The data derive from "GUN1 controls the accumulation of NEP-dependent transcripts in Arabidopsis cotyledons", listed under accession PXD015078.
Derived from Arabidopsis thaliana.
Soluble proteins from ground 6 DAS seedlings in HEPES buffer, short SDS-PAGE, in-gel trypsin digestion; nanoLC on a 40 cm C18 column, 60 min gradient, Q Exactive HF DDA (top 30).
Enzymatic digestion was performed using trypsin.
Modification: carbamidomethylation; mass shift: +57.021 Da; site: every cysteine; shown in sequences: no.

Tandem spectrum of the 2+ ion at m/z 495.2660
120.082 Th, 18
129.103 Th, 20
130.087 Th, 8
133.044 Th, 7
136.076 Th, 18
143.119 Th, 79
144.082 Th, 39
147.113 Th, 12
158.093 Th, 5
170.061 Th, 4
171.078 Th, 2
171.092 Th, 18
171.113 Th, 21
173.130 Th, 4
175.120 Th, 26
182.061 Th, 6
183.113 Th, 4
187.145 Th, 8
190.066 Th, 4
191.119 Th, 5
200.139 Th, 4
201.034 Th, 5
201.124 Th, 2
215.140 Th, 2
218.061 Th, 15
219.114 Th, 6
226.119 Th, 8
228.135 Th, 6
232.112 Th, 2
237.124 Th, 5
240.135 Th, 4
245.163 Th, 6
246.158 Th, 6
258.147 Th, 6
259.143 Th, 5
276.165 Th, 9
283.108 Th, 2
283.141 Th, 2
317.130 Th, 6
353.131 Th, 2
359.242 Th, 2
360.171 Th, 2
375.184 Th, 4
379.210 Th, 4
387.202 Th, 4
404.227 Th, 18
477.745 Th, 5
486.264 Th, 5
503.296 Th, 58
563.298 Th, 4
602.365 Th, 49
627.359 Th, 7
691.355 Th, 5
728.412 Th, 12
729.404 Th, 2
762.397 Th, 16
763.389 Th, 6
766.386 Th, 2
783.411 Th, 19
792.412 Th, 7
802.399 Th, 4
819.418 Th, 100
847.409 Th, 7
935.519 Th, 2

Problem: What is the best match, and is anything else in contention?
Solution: GIGCVVQTR
Estimated confidence: confident

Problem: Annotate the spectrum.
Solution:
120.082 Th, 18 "unassigned"
129.103 Th, 20 "unassigned"
130.087 Th, 8 "unassigned"
133.044 Th, 7 "imm(C(cam))"
136.076 Th, 18 "unassigned"
143.119 Th, 79 "a2"
144.082 Th, 39 "unassigned"
147.113 Th, 12 "unassigned"
158.093 Th, 5 "y1-NH3"
170.061 Th, 4 "unassigned"
171.078 Th, 2 "unassigned"
171.092 Th, 18 "unassigned"
171.113 Th, 21 "b2"
173.130 Th, 4 "unassigned"
175.120 Th, 26 "y1"
182.061 Th, 6 "unassigned"
183.113 Th, 4 "unassigned"
187.145 Th, 8 "unassigned"
190.066 Th, 4 "internal GC-CO"
191.119 Th, 5 "unassigned"
200.139 Th, 4 "a3"
201.034 Th, 5 "unassigned"
201.124 Th, 2 "unassigned"
215.140 Th, 2 "unassigned"
218.061 Th, 15 "internal GC"
219.114 Th, 6 "unassigned"
226.119 Th, 8 "unassigned"
228.135 Th, 6 "b3"
232.112 Th, 2 "unassigned"
237.124 Th, 5 "unassigned"
240.135 Th, 4 "unassigned"
245.163 Th, 6 "unassigned"
246.158 Th, 6 "unassigned"
258.147 Th, 6 "unassigned"
259.143 Th, 5 "y2-NH3"
276.165 Th, 9 "y2"
283.108 Th, 2 "unassigned"
283.141 Th, 2 "unassigned"
317.130 Th, 6 "internal GCV"
353.131 Th, 2 "unassigned"
359.242 Th, 2 "unassigned"
360.171 Th, 2 "unassigned"
375.184 Th, 4 "unassigned"
379.210 Th, 4 "unassigned"
387.202 Th, 4 "y3-NH3"
404.227 Th, 18 "y3"
477.745 Th, 5 "unassigned"
486.264 Th, 5 "parent-H2O(2+)"
503.296 Th, 58 "y4"
563.298 Th, 4 "unassigned"
602.365 Th, 49 "y5"
627.359 Th, 7 "unassigned"
691.355 Th, 5 "unassigned"
728.412 Th, 12 "unassigned"
729.404 Th, 2 "unassigned"
762.397 Th, 16 "y6"
763.389 Th, 6 "unassigned"
766.386 Th, 2 "unassigned"
783.411 Th, 19 "unassigned"
792.412 Th, 7 "unassigned"
802.399 Th, 4 "y7-NH3"
819.418 Th, 100 "y7"
847.409 Th, 7 "unassigned"
935.519 Th, 2 "unassigned"